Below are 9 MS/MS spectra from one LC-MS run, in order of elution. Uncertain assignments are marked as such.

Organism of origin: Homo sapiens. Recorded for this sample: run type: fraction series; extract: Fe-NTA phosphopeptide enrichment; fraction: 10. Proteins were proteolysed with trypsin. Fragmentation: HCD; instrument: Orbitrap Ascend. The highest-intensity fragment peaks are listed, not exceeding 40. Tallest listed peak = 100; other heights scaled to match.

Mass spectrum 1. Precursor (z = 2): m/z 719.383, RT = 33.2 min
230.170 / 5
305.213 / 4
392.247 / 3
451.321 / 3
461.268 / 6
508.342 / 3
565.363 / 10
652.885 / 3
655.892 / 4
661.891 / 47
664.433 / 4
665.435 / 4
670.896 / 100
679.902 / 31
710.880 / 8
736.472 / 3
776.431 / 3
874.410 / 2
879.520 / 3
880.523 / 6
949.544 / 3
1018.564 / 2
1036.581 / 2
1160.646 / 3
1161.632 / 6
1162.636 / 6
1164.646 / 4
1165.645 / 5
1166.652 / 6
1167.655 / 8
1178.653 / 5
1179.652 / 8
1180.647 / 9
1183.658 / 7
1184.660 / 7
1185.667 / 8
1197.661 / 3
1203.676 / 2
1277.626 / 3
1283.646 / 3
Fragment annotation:
451.321  y1 +K[TMTpro]
508.342  y2 +G
565.363  y3 +G
664.433  y4 +V
879.520  y7 +GSA
392.247  b1 +[TMTpro]-S
461.268  b2-H3PO4
305.213  whole tag
Best hit: [TMTpro]-SS[Phospho]GSAVGGK[TMTpro] - 0.80; [TMTpro]-SSGS[Phospho]AVGGK[TMTpro] - 0.05
Species: Homo sapiens

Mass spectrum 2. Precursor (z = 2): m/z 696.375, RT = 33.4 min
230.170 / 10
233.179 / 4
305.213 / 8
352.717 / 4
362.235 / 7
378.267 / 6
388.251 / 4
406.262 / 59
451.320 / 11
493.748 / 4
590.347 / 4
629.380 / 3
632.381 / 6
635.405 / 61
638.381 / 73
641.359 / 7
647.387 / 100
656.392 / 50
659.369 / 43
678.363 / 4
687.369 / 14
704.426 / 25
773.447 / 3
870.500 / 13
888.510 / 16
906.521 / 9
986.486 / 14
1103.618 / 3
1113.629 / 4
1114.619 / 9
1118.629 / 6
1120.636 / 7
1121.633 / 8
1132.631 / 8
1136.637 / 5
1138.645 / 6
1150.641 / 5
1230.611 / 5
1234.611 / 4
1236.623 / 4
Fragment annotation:
451.320  y1 +K[TMTpro]
635.405  y3 +PS
986.486  y6 +PSS[Phospho]
493.748  y6^2
406.262  b1 +[TMTpro]-T
590.347  b3 +PS
704.426  y4-H3PO4
352.717  y4-H3PO4^2
888.510  y6-H3PO4
659.369  b4-H3PO4
378.267  a1
647.387  prec-H3PO4^2
687.369  prec-H2O^2
305.213  whole tag
Best hit: [TMTpro]-TPSS[Phospho]PSK[TMTpro] - 0.95
Explained intensity: 58%; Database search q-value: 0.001; Species: Homo sapiens

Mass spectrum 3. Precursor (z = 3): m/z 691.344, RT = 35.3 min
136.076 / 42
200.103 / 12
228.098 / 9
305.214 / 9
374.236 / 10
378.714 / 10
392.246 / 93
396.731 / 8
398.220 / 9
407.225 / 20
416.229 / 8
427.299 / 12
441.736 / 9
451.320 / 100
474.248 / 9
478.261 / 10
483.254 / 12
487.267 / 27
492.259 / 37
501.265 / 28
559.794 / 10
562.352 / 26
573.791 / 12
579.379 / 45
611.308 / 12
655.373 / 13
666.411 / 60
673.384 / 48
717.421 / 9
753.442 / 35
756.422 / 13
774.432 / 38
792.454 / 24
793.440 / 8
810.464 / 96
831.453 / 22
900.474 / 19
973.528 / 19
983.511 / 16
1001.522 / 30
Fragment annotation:
451.320  y1 +K[TMTpro]
579.379  y2 +Q
666.411  y3 +S
753.442  y4 +S
810.464  y5 +G
973.528  y6 +Y
487.267  y6^2
392.246  b1 +[TMTpro]-S
673.384  b4 +PPS
774.432  b5 +T
831.453  b6 +G
562.352  y2-NH3
792.454  y5-H2O
793.440  y5-NH3
396.731  y5-H2O^2
478.261  y6-H2O^2
655.373  b4-H2O
756.422  b5-H2O
900.474  b7-H3PO4
1001.522  b8-H3PO4
136.076  Imm-Y
305.214  whole tag
Best hit: [TMTpro]-SPPSTGS[Phospho]TYGSSQK[TMTpro] - 0.95
Explained intensity: 76%; Species: Homo sapiens

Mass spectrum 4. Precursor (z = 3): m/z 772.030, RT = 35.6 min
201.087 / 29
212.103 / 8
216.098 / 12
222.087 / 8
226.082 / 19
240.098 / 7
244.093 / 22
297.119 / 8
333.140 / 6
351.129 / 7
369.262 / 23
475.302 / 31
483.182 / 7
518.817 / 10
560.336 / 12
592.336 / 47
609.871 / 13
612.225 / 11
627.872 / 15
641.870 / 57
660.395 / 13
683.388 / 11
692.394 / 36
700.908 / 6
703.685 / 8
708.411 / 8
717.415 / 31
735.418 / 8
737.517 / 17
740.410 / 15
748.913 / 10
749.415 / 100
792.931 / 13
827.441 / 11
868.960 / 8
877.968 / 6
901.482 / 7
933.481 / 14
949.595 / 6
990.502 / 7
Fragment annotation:
333.140  y3 +NEA
737.517  b1 +[TMTpro]-K[TMTpro]
369.262  b1^2
949.595  b3 +PD
475.302  b3^2
518.817  b4^2 +S
592.336  b5^2 +M[Oxidation]
641.870  b6^2 +V
692.394  b7^2 +T
749.415  b8^2 +N
792.931  b9^2 +S
201.087  y2-H2O
683.388  b7-H2O^2
740.410  b8-H2O^2
827.441  b10-H3PO4^2
877.968  b11-H3PO4^2
216.098  internal TN
226.082  internal EN-H2O
244.093  internal EN
Best hit: [TMTpro]-K[TMTpro]PDSM[Oxidation]VTNSS[Phospho]TENEA - 0.80; [TMTpro]-K[TMTpro]PDSM[Oxidation]VTNSST[Phospho]ENEA - 0.10; [TMTpro]-K[TMTpro]PDSM[Oxidation]VTNS[Phospho]STENEA - 0.05
Species: Homo sapiens

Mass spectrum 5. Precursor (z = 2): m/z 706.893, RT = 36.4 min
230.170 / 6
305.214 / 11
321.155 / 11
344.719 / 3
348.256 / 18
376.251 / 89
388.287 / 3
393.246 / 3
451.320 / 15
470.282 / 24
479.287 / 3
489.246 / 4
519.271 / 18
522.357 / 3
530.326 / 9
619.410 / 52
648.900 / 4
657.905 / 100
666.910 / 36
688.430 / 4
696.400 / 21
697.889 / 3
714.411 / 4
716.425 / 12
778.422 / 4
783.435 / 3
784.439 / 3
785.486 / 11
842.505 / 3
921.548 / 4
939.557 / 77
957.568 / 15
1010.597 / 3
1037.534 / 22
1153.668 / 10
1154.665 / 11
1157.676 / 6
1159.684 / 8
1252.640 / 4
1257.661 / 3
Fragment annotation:
451.320  y1 +K[TMTpro]
522.357  y2 +A
619.410  y3 +P
1037.534  y7
519.271  y7^2
376.251  b1 +[TMTpro]-A
530.326  b3 +PG
688.430  y4-H3PO4
344.719  y4-H3PO4^2
785.486  y5-H3PO4
393.246  y5-H3PO4^2
842.505  y6-H3PO4
939.557  y7-H3PO4
470.282  y7-H3PO4^2
696.400  b5-H3PO4
348.256  a1
657.905  prec-H3PO4^2
697.889  prec-H2O^2
305.214  whole tag
Best hit: [TMTpro]-APGPS[Phospho]PAK[TMTpro] - 0.99
Explained intensity: 76%; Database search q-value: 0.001; Species: Homo sapiens

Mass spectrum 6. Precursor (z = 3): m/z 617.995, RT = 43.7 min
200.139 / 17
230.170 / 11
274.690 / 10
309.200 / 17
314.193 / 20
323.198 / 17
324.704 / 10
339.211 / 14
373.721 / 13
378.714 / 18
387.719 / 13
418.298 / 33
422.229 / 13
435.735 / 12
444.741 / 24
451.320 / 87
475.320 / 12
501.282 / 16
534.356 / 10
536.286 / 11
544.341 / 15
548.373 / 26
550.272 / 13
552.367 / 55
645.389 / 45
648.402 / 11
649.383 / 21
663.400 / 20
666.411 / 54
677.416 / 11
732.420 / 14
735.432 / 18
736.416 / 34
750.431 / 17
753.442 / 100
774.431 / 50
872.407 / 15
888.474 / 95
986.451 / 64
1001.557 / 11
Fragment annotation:
451.320  y1 +K[TMTpro]
552.367  y2 +T
666.411  y3 +N
753.442  y4 +S
418.298  b1 +[TMTpro]-I
475.320  b2 +G
872.407  b5 +S[Phospho]TE
986.451  b6 +N
534.356  y2-H2O
648.402  y3-H2O
649.383  y3-NH3
324.704  y3-H2O^2
735.432  y4-H2O
736.416  y4-NH3
544.341  b3-H3PO4
645.389  b4-H3PO4
774.431  b5-H3PO4
888.474  b6-H3PO4
1001.557  b7-H3PO4
Best hit: [TMTpro]-IGS[Phospho]TENISNTK[TMTpro] - 0.90; [TMTpro]-IGST[Phospho]ENISNTK[TMTpro] - 0.10
Explained intensity: 69%; Species: Homo sapiens

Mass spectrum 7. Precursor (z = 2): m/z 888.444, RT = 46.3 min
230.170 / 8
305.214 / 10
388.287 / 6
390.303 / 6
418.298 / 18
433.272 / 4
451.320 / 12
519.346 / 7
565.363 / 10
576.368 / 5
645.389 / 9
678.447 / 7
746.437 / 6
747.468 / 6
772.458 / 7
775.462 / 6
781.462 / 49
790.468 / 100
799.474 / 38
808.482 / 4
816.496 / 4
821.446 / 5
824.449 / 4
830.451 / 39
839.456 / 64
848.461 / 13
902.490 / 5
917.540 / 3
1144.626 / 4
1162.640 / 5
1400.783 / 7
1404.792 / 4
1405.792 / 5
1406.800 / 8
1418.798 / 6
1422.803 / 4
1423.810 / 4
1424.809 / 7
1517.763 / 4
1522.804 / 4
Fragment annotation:
451.320  y1 +K[TMTpro]
565.363  y2 +N
678.447  y3 +L
418.298  b1 +[TMTpro]-L
519.346  b2 +T
576.368  b3 +G
747.468  y4-H3PO4
645.389  b4-H3PO4
746.437  b5-H3PO4
390.303  a1
839.456  prec-H3PO4^2
305.214  whole tag
Best hit: [TMTpro]-LTGS[Phospho]TSS[Phospho]LNK[TMTpro] - 0.65; [TMTpro]-LTGSTS[Phospho]S[Phospho]LNK[TMTpro] - 0.10; [TMTpro]-LTGST[Phospho]SS[Phospho]LNK[TMTpro] - 0.10; [TMTpro]-LTGS[Phospho]TS[Phospho]SLNK[TMTpro] - 0.05
Species: Homo sapiens

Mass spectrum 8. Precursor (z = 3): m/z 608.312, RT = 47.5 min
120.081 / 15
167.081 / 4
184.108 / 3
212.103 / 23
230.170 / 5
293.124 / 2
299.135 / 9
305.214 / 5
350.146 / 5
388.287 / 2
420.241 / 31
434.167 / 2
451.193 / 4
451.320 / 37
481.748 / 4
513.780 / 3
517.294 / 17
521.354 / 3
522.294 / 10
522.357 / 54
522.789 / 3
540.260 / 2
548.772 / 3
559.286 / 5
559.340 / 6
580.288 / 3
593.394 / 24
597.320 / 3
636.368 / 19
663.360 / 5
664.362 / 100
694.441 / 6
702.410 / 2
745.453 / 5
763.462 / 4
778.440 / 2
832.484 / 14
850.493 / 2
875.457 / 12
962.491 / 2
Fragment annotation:
451.320  y1 +K[TMTpro]
522.357  y2 +A
593.394  y3 +A
694.441  y4 +T
580.288  y8^2
420.241  b1 +[TMTpro]-D
517.294  b2 +P
664.362  b3 +F
875.457  b5 +PN
962.491  b6 +S
763.462  y5-H3PO4
850.493  y6-H3PO4
636.368  a3
184.108  internal PN-CO
212.103  internal PN
299.135  internal PNS
120.081  Imm-F
305.214  whole tag
Best hit: [TMTpro]-DPFPNSS[Phospho]TAAK[TMTpro] - 0.95
Explained intensity: 79%; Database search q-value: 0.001; Species: Homo sapiens

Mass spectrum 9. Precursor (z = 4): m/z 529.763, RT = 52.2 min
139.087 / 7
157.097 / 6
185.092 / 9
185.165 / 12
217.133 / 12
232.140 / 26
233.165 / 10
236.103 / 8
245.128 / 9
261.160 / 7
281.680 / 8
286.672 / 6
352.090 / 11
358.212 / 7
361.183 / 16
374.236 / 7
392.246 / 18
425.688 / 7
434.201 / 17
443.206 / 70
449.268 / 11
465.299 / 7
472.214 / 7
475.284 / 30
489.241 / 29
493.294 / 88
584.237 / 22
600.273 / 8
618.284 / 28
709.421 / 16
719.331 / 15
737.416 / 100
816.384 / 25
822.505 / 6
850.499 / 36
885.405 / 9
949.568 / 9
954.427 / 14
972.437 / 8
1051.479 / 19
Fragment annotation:
232.140  y2 +GR
361.183  y3 +E
489.241  y4 +Q
618.284  y5 +E
719.331  y6 +T
816.384  y7 +P
584.237  y10^2 +PSS[Phospho]
392.246  b1 +[TMTpro]-S
493.294  b2 +T
737.416  b4 +PF
850.499  b5 +I
949.568  b6 +V
472.214  y4-NH3
600.273  y5-H2O
885.405  y8-H3PO4
443.206  y8-H3PO4^2
972.437  y9-H3PO4
475.284  b2-H2O
465.299  a2
709.421  a4
822.505  a5
157.097  internal PS-CO
185.092  internal PS
217.133  internal PF-CO
233.165  internal FI-CO
245.128  internal PF
261.160  internal FI
352.090  internal PSS[Phospho]
358.212  internal PFI
Best hit: [TMTpro]-STPFIVPSS[Phospho]PTEQEGR - 0.98
Explained intensity: 85%; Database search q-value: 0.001; Species: Homo sapiens